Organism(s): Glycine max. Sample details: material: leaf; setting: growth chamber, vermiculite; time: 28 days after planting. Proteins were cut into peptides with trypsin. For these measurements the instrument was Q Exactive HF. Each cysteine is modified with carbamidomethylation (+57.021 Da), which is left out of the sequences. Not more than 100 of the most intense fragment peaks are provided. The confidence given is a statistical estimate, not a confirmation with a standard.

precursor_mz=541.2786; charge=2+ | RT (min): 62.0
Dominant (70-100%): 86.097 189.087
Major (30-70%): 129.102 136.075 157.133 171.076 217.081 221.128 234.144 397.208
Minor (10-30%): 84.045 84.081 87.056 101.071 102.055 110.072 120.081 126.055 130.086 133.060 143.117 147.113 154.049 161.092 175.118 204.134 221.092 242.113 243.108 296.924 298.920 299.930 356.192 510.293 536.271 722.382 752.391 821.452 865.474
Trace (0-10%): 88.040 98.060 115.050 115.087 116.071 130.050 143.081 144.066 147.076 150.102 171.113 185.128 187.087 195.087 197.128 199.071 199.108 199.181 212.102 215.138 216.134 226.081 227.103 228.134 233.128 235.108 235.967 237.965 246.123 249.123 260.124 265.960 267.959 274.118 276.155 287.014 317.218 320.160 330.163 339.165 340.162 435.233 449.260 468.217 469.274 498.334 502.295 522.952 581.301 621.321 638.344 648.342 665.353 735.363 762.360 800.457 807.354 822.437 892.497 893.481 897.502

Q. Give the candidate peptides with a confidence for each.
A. SELNQIYSK (very strong)

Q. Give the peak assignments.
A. 84.045 (Imm-E-H2O); 84.081 (Imm-K-NH3); 86.097 (Imm-L/I); 87.056 (Imm-N); 101.071 (Imm-Q); 102.055 (Imm-E); 129.102 (y(1)-H2O); 130.086 (y(1)-NH3); 136.075 (Imm-Y); 147.113 (y(1)); 189.087 (a(2)); 199.071 (b(2)-H2O); 216.134 (y(2)-H2O); 217.081 (b(2)); 234.144 (y(2)); 330.163 (b(3)); 356.192 (internal LNQ); 397.208 (y(3)); 469.274 (internal LNQI); 510.293 (y(4)); 621.321 (y(5)-NH3); 638.344 (y(5)); 735.363 (y(6)-NH3); 752.391 (y(6)); 865.474 (y(7))